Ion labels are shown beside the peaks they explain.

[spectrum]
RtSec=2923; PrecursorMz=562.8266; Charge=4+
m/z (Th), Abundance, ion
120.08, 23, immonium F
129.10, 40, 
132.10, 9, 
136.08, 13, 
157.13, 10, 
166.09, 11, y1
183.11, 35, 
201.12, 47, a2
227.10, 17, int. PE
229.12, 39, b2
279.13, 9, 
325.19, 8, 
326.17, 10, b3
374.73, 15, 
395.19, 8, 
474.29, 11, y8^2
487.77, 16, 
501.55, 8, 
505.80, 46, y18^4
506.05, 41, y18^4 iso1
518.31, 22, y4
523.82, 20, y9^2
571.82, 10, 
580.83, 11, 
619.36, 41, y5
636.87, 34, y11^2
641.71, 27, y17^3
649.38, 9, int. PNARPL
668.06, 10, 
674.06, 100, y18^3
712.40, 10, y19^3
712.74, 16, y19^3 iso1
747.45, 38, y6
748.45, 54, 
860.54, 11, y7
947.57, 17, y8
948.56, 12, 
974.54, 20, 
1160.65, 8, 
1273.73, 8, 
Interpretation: LDPNARPLVPEVSIKTPRVF - very strong
Modifications: none
Elemental formula: C103H170N28O28
Calculated monoisotopic mass: 2247.2739 Da
Precursor error: +1.5 ppm
Backbone bonds with an ion: 11 of 19
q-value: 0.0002
Protein: Multifunctional protein CAD (CAD, P27708)

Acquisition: Sample species: Homo sapiens. Sample details: strain: HEK 293T; extract: chymotrypsin digest. Protease for the digest: chymotrypsin. Run on Q Exactive, fragmented with HCD.